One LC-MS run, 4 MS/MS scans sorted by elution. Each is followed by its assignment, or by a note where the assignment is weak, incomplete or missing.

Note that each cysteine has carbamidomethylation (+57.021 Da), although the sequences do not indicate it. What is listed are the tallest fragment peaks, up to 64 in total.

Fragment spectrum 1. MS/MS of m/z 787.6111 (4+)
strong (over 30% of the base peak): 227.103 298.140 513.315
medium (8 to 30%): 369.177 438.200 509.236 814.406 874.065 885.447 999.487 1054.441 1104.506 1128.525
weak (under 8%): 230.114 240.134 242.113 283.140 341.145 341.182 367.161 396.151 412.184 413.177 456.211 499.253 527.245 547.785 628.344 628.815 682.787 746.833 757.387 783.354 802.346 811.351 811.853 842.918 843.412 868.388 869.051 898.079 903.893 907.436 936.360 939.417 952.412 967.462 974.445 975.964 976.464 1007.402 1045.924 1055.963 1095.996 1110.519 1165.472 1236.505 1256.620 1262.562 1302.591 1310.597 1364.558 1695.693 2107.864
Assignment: PEAASAPGSGNPCHEASAAQKENAGEDPGLAR with an M+1 precursor
Reliability: 90%
Competing matches: none found
Mods: only the fixed ones
Marked peaks: 513.315 is y5, 628.344 is y6, 757.387 is y7, 814.406 is y8, 885.447 is y9, 999.487 is y10, 1128.525 is y11, 1256.620 is y12, 628.815 is y12^2, 842.918 is y17^2, 907.436 is y18^2, 975.964 is y19^2, 1104.506 is y21^2, 1310.597 is y26^2, 874.065 is y26^3, 227.103 is b2, 298.140 is b3, 369.177 is b4, 456.211 is b5, 527.245 is b6, 939.417 is b11, 1110.519 is y11-18, 967.462 is y19-17^2, 1095.996 is y21-17^2, 438.200 is b5-18, 509.236 is b6-18, 341.182 is a4, 499.253 is a6, 230.114 is int(AAS), 242.113 is int(PGS), 413.177 is int(PGSGN), 843.412 is y17^2 iso1, 976.464 is y19^2 iso1

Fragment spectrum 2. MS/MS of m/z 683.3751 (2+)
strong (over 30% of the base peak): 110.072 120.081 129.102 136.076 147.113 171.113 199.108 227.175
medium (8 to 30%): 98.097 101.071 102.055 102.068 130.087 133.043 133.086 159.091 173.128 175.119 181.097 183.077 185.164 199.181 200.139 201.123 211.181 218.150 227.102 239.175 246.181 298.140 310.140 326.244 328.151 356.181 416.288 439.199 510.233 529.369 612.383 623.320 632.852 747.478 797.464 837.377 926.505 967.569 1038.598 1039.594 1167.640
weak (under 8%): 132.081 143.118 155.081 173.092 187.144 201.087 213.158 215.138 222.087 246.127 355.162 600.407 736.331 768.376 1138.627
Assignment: TPEAGYFAIAVVK
Reliability: 99%
Competing matches: none found
Mods: none
Marked peaks: 147.113 is y1, 246.181 is y2, 416.288 is y4, 529.369 is y5, 600.407 is y6, 747.478 is y7, 967.569 is y9, 1038.598 is y10, 1167.640 is y11, 632.852 is y12^2, 199.108 is b2, 328.151 is b3, 837.377 is b8, 129.102 is y1-18, 130.087 is y1-17, 181.097 is b2-18, 310.140 is b3-18, 171.113 is a2, 298.140 is int(PEA), 355.162 is int(PEAG), 439.199 is int(AGYF), 102.055 is Imm-E, 120.081 is Imm-F, 136.076 is Imm-Y

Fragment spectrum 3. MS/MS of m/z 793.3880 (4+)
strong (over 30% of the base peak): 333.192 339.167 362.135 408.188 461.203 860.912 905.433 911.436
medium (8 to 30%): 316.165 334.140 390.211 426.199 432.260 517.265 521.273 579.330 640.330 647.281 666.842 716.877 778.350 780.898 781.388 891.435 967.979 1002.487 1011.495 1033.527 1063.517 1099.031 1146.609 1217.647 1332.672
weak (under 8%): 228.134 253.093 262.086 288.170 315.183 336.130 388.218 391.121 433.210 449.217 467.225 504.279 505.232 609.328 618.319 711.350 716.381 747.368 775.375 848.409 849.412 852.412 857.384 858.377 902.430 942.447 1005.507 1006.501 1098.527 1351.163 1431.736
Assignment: STEYRRQVQ(+0.98)SLTCEVDALKGTNESLER
Reliability: 35%
Competing matches: STEYRRQ(+0.98)VQSLTCEVDALKGTNESLER 30%; STEYRRQVQSLTCEVDALKGTNESLER with an M+1 precursor 30%
Marked peaks (top candidate): 504.279 is y4, 747.368 is y6, 848.409 is y7, 905.433 is y8, 1033.527 is y9, 517.265 is y9^2, 1146.609 is y10, 1217.647 is y11, 609.328 is y11^2, 1332.672 is y12, 666.842 is y12^2, 1431.736 is y13, 716.381 is y13^2, 780.898 is y14^2, 860.912 is y15^2, 911.436 is y16^2, 967.979 is y17^2, 1011.495 is y18^2, 902.430 is y16-18^2, 1002.487 is y18-18^2, 449.217 is int(EYR), 716.877 is y13^2 iso1, 849.412 is y7 iso1

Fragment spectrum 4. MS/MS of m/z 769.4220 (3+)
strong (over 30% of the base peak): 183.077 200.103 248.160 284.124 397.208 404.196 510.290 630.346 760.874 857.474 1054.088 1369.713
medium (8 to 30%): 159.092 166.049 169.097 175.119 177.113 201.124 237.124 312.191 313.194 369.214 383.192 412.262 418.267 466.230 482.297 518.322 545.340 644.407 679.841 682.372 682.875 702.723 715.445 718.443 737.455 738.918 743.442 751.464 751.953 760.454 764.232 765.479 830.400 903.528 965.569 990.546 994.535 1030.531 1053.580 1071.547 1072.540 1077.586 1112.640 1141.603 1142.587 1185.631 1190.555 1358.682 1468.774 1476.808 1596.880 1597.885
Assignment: AQPADLLKVLDFHNLPDGITK with an M+1 precursor
Reliability: 90%
Competing matches: none found
Mods: none
Marked peaks: 248.160 is y2, 418.267 is y4, 630.346 is y6, 743.442 is y7, 857.474 is y8, 994.535 is y9, 1141.603 is y10, 1369.713 is y12, 1468.774 is y13, 1596.880 is y14, 1053.580 is y19^2, 702.723 is y19^3, 200.103 is b2, 201.124 is y4-17^2, 183.077 is b2-17, 284.124 is int(PAD), 383.192 is int(LPDG), 397.208 is int(PADL), 510.290 is int(PADLL), 1054.088 is y19^2 iso1, 1597.885 is y14 iso1

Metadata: Taxonomy: Homo sapiens. Tandem mass spectra were obtained by HCD.